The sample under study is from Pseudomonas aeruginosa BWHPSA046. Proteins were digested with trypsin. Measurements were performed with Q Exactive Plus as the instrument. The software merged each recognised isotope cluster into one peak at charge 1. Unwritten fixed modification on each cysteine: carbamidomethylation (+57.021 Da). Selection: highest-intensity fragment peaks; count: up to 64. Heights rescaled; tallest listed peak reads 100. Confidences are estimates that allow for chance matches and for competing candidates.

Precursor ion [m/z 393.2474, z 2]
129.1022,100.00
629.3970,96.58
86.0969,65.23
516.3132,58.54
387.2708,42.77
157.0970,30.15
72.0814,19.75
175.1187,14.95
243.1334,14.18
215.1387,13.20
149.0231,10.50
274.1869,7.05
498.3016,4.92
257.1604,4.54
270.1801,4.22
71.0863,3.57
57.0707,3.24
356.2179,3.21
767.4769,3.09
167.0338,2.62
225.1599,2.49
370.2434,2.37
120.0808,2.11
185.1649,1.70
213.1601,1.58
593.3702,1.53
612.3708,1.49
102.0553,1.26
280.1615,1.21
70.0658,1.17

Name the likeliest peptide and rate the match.
GVLELVR
Match confidence: very high

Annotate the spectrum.
* 129.1022 = a2
* 629.3970 = y5
* 86.0969 = Imm-L/I
* 516.3132 = y4
* 387.2708 = y3
* 157.0970 = b2
* 72.0814 = Imm-V
* 175.1187 = y1
* 243.1334 = int. LE
* 215.1387 = int. LE-CO
* 274.1869 = y2
* 498.3016 = y4-H2O
* 257.1604 = y2-NH3
* 270.1801 = b3
* 356.2179 = int. LEL
* 370.2434 = y3-NH3
* 185.1649 = int. VL-CO
* 213.1601 = int. VL
* 593.3702 = b6-H2O
* 612.3708 = y5-NH3
* 102.0553 = Imm-E

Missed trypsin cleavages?
None present.

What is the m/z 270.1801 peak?
m/z 270.1801 represents b3, namely the first 3 residues (GVL), charge 1+.

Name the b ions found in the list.
b2 and b3.